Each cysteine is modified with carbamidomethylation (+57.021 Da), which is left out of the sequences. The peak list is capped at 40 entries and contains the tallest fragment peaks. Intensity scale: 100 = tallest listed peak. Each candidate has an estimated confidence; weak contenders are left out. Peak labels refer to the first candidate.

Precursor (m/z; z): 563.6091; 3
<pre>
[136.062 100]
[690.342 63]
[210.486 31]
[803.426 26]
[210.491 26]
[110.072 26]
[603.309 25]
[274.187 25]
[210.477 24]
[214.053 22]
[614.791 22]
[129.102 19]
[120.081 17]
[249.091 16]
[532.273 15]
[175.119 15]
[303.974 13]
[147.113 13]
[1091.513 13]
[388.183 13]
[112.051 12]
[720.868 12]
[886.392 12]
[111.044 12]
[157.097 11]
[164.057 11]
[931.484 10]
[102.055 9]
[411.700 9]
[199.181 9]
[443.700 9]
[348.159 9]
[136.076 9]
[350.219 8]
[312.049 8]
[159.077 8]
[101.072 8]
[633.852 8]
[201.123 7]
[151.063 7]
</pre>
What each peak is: 101.072: immonium Q, 102.055: immonium E, 110.072: immonium H, 159.077: int(SA), 175.119: y1, 201.123: int(LS), 249.091: b2, 274.187: y2, 348.159: b3, 350.219: int(VLH), 443.700: b7^2+, 532.273: y4, 603.309: y5, 614.791: y10^2+, 690.342: y6, 720.868: y12^2+, 803.426: y7, 886.392: b7, 931.484: y8, 1091.513: y9
Match: TM(ox)VLHCQLSAEEVR
P(correct): 0.99
Modifications: oxidation on M2
Elemental formula: C69H117N21O24S2
Intensity explained: 47%
Bonds covered: 11 of 13
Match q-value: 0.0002
Neutral mass: 1687.805 Da
Residues whose order the peaks leave open: T1-M2

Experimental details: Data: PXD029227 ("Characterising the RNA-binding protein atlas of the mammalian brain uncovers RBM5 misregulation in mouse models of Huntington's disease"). Species: Mus musculus. The sample: material: brain hemisphere dissociated cells; genotype: wild type (R6/2 littermate); treatment: not cross-linked; extract: oligo(dT) pull-down of RNA-bound peptides; method: Q Exactive HF, C18 nanoLC, DDA. Digestion of the proteins employed trypsin. Fragmentation mode: HCD.